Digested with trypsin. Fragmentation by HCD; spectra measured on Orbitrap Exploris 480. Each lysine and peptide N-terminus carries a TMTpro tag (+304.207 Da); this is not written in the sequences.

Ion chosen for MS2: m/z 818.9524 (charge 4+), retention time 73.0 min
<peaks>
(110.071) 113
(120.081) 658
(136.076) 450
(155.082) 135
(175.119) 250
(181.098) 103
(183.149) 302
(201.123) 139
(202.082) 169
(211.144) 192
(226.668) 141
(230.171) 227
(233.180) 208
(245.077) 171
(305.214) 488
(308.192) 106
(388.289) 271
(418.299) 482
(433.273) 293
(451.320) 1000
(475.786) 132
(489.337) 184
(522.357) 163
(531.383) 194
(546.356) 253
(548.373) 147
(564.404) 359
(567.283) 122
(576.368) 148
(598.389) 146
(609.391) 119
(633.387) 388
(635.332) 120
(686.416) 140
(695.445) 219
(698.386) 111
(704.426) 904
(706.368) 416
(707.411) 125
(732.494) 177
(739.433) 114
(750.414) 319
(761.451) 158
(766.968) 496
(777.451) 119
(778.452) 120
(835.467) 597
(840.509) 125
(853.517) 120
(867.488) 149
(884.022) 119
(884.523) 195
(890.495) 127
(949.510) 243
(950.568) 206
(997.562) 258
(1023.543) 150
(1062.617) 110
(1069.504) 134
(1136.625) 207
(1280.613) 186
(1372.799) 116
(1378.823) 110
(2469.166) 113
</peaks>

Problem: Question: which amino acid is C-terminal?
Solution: K (lysine).

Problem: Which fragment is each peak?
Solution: 451.320 y(1) +K, 598.389 y(2) +F, 761.451 y(3) +Y, 890.495 y(4) +E, 766.968 y(7)^2 +PLK, 840.509 y(8)^2 +F, 884.022 y(9)^2 +S, 433.273 b(1) +Q, 546.356 b(2) +L, 633.387 b(3) +S, 704.426 b(4) +A, 835.467 b(5) +M, 949.510 b(6) +N, 1280.613 b(9) +SDE, 686.416 b(4)-H2O, 183.149 int PL-CO, 201.123 int LS, 202.082 int NS, 211.144 int PL, 245.077 int DE, 120.081 Imm-F, 136.076 Imm-Y, 305.214 whole tag, 884.523 y(9)^2 M+1

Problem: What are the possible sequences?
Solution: QLSAMNSDELISFPLKEYFK 0.99

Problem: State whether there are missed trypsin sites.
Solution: 1 (after K16).

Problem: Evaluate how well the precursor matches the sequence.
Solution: The expected m/z is 818.9569, making the error -5.5 ppm.

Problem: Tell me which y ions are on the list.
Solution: y1, y2, y3, y4, y7, y8 and y9.

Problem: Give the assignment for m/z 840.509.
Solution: That peak, m/z 840.509, is y(8)^2: the last 8 residues (FPLKEYFK), charge 2+.